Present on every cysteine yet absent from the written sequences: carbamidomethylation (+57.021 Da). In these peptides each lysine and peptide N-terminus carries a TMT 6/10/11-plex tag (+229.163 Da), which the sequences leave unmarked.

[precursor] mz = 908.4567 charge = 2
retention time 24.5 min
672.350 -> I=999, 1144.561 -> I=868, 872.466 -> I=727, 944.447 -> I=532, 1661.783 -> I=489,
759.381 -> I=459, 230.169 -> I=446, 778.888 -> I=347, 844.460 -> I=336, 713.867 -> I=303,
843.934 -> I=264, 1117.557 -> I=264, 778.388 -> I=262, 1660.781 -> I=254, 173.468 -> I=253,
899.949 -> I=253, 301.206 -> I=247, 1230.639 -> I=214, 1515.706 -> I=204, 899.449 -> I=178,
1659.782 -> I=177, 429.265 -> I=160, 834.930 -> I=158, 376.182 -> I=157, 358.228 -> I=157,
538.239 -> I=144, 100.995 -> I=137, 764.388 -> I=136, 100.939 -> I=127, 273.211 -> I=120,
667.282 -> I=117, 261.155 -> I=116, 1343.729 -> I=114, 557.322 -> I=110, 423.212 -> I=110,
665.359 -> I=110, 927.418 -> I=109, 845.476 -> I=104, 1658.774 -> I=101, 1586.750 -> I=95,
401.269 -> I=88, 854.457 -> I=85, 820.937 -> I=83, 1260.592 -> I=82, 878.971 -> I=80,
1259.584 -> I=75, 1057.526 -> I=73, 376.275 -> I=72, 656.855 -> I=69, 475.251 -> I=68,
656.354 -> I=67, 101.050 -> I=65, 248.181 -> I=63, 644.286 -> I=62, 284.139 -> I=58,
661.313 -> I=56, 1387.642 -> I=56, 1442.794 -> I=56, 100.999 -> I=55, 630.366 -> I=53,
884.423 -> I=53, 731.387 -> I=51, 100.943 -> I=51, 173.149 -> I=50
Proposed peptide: AGAQDSIPWRDELE
Est. probability: 0.99
Formula: C76[13C]4H123N20[15N]O27
Theoretical neutral mass: 1814.9002 Da
Error: -0.7 ppm
Bond coverage: 12 of 13
Protein: Ribokinase (CTHT_0030580, G0S3T6)
Protein positions: 317-330
Taxon: Chaetomium thermophilum
Measured neutral mass: 1814.899 Da
Order not fixed by the main ion series: P8-W9
Labelled peaks:
* 230.169 = intact tag
* 273.211 = a1
* 284.139 = internal PW
* 301.206 = b1
* 358.228 = b2
* 401.269 = a3
* 429.265 = b3
* 557.322 = b4
* 644.286 = y5-NH3
* 656.354 = b10(2+)
* 656.855 = b10(2+) isotope
* 661.313 = y5
* 672.350 = b5
* 713.867 = b11(2+)
* 731.387 = a6
* 759.381 = b6
* 778.388 = b12(2+)
* 778.888 = b12(2+) isotope
* 834.930 = b13(2+)
* 854.457 = b7-H2O
* 872.466 = b7
* 899.449 = precursor-H2O(2+)
* 899.949 = precursor-NH3(2+)
* 927.418 = y7-NH3
* 944.447 = y7
* 1057.526 = y8
* 1144.561 = y9
* 1259.584 = y10
* 1260.592 = y10 isotope
* 1387.642 = y11
* 1515.706 = y13

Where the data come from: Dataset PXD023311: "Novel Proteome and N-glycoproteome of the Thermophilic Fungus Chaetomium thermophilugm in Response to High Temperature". Organism of origin: Thermochaetoides thermophila. Mycelium ground in liquid nitrogen, phenol extraction, trypsin digestion, TMT-10plex labelling, high-pH reversed-phase fractionation; HILIC glycopeptide enrichment with PNGase F deglycosylation; nanoLC-MS/MS data-dependent acquisition on Orbitrap. Experimental condition: strain: CGMCC 3.17990; material: mycelium; medium: CCM medium; time: 3 days growth; temperature: 30, 50 and 55 °C mixed in one TMT set; fraction: 2. Digestion enzyme: trypsin. MS instrument: Q Exactive Plus | fragmentation: HCD.